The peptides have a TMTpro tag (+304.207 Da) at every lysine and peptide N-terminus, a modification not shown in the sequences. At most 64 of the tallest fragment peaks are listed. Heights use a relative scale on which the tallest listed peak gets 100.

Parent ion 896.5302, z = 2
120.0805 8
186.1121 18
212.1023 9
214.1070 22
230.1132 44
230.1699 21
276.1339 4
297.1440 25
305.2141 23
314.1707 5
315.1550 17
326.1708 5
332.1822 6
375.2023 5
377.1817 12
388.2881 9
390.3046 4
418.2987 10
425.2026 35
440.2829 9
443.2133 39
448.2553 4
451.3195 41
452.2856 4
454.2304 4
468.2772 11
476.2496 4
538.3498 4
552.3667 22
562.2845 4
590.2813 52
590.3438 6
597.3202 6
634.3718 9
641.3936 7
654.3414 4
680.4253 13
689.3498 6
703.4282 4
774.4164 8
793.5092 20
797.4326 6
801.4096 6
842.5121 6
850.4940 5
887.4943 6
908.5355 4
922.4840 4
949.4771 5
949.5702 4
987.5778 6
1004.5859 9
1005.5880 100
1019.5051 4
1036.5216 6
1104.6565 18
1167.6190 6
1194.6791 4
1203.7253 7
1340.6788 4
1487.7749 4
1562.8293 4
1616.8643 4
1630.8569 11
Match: IGDLFVASFSK - 0.90
Formula: C72[13C]14H136N14[15N]4O22
Theoretical neutral mass: 1791.0428 Da
Mass error: +1.7 ppm
Explained intensity: 14%
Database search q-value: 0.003
Protein's organism: Mus musculus
Labelled peaks: 451.3195 = y1, 538.3498 = y2, 418.2987 = b1, 590.3438 = b3, 703.4282 = b4, 850.4940 = b5, 949.5702 = b6, 390.3046 = a1, 120.0805 = immonium F, 305.2141 = intact tag

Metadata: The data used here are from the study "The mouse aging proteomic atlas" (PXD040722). Organism(s): Mus musculus. Conditions of this sample: strain: C57BL/6J; genotype: wild type; mixed in run: ages 6, 15, 24 and 30 months. The sample was digested using trypsin. Run on Orbitrap Fusion Lumos.